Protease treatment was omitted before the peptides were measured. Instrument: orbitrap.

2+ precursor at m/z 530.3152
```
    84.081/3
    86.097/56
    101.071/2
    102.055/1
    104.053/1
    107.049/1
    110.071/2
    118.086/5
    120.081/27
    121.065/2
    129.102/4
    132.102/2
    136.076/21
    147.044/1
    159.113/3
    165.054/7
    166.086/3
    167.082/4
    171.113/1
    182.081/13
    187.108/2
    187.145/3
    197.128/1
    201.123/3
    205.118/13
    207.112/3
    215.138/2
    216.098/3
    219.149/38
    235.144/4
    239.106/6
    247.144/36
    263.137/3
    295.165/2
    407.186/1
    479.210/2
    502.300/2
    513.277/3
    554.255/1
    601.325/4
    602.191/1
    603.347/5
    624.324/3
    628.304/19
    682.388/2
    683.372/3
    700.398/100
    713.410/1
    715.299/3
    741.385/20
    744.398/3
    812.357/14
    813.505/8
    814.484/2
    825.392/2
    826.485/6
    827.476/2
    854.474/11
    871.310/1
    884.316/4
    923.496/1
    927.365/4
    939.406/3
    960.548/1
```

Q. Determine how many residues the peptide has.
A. A total of 9 residues.

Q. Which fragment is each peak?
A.
86.097	imm(L/I)
102.055	imm(E)
118.086	y_1
120.081	imm(F)
201.123	TV internal
219.149	a_2
247.144	b_2
502.300	y_4
603.347	y_5
682.388	y_6-H2O
683.372	y_6-NH3
700.398	y_6
813.505	b_7
960.548	y_8

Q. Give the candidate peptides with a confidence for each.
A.
- VFIPTVREV | 99%

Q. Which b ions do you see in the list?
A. b2 and b7.